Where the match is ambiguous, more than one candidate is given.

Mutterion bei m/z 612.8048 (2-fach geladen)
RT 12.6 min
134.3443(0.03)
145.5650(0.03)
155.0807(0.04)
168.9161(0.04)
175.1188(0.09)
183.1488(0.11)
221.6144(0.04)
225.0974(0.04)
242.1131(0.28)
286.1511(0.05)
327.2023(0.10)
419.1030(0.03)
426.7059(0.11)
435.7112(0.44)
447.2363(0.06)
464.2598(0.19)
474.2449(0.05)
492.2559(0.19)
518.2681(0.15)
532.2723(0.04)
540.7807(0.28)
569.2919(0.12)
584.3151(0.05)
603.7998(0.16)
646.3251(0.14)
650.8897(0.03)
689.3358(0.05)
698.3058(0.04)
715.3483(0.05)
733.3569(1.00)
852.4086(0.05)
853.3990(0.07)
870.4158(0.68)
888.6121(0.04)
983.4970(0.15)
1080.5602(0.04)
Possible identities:
* SGPLHSQSQQR 99%
Mods: none
Calculated mass: 1223.6007 Da
Intensity explained: 87%
From protein: VASt domain-containing protein (AXG93_223s1190, A0A176W6D9)
Protein positions: 121-131
Neutral mass: 1223.595 Da
Matched peaks: 175.1188 is y1 | 518.2681 is y4 | 646.3251 is y5 | 733.3569 is y6 | 870.4158 is y7 | 435.7112 is y7 2+ | 983.4970 is y8 | 1080.5602 is y9 | 540.7807 is y9 2+ | 569.2919 is y10 2+ | 242.1131 is b3 | 492.2559 is b5 | 286.1511 is y2-NH3 | 715.3483 is y6-H2O | 852.4086 is y7-H2O | 426.7059 is y7-H2O 2+ | 532.2723 is y9-NH3 2+ | 474.2449 is b5-H2O | 689.3358 is b7-H2O | 464.2598 is a5 | 603.7998 is precursor-H2O 2+ | 155.0807 is int GP | 225.0974 is int HS

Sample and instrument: Organism(s): Marchantia polymorpha. enzyme=trypsin. Mass spectrometer: Orbitrap Exploris 480. Fragmentation method: HCD.